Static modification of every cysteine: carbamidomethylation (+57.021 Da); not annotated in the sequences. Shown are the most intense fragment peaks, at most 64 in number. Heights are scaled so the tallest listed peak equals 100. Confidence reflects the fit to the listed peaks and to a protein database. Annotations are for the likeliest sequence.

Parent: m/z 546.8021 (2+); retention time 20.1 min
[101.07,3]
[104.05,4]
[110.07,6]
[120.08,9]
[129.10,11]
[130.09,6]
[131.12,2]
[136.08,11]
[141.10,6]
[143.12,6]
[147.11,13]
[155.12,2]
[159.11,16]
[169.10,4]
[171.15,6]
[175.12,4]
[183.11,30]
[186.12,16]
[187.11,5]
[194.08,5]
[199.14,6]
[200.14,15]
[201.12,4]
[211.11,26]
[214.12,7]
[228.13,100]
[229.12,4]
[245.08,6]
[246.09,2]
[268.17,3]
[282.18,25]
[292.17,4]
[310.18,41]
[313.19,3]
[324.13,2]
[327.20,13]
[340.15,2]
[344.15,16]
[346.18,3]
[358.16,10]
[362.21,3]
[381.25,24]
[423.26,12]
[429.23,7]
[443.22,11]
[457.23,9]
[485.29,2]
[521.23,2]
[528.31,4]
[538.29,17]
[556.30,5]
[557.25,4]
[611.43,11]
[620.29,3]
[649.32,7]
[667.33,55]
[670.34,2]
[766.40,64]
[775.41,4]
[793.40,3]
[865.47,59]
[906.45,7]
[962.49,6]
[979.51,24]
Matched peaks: 147.11 [y1 +K] | 310.18 [y2 +Y] | 423.26 [y3 +I] | 538.29 [y4 +D] | 667.33 [y5 +E] | 766.40 [y6 +V] | 865.47 [y7 +V] | 979.51 [y8 +N] | 228.13 [b2 +LN] | 327.20 [b3 +V] | 670.34 [b6 +VED] | 129.10 [y1-H2O] | 130.09 [y1-NH3] | 292.17 [y2-H2O] | 649.32 [y5-H2O] | 962.49 [y8-NH3] | 211.11 [b2-NH3] | 200.14 [a2] | 171.15 [internal VV-CO] | 186.12 [internal NV-CO] | 199.14 [internal VV] | 201.12 [internal VE-CO] | 214.12 [internal NV] | 229.12 [internal VE] | 245.08 [internal ED] | 313.19 [internal NVV] | 340.15 [internal EDI-H2O] | 344.15 [internal VED] | 358.16 [internal EDI] | 443.22 [internal VVED] | 457.23 [internal VEDI] | 521.23 [internal EDIY] | 136.08 [Y immonium]
First choice: LNVVEDIYK [99%]
PTMs: none
Molecular formula: C50H81N11O16
Mass error: +3.1 ppm
Intensity explained: 73%
Bond coverage: 8 of 8

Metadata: Taxon: Plasmodium falciparum 3D7. Sample details: strain: 3D7; material: gametocytes; extract: acid-extracted histones, in-gel digest. Peptides were generated by digestion with trypsin. Which instrument? Q Exactive Plus.